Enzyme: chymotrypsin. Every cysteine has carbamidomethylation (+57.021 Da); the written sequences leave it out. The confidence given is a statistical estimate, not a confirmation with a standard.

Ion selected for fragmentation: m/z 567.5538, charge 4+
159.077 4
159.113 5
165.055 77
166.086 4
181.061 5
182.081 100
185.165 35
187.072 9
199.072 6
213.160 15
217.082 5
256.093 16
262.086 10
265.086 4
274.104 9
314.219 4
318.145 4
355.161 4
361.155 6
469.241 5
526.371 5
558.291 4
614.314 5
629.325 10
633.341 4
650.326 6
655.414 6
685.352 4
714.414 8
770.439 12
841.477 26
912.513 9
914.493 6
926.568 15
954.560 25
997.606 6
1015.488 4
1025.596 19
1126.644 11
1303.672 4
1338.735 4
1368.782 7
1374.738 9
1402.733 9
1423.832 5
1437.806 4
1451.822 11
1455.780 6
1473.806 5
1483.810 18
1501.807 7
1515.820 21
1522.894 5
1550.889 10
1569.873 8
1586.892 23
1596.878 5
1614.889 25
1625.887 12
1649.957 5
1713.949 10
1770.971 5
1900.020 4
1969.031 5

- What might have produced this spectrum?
  IVKGKEDALATKNM[Oxidation]VVGESVY
Est. probability: 99%

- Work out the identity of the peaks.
  182.081: y1
185.165: a2
841.477: b8
954.560: b9
1614.889: b15
1586.892: a15
1515.820: b14
1025.596: b10
256.093: internal GES-H2O
213.160: b2
926.568: a9
770.439: b7
1126.644: b11
1451.822: b14-CH4SO
1550.889: b15-CH4SO
1713.949: b16
262.086: internal NM[Oxidation]
187.072: internal DA
274.104: internal GES
1368.782: b13
199.072: internal ES-H2O
361.155: internal NM[Oxidation]V
655.414: b6
997.606: a10
1770.971: b17
526.371: b5
1649.957: b16-CH4SO
217.082: internal ES
1969.031: b19-H2O
1596.878: b15-H2O
314.219: internal KGK
1900.020: b18
159.077: internal DA-CO

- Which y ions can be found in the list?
  y1.

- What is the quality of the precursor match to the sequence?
  The computed m/z is 567.5542; the error is therefore -0.8 ppm.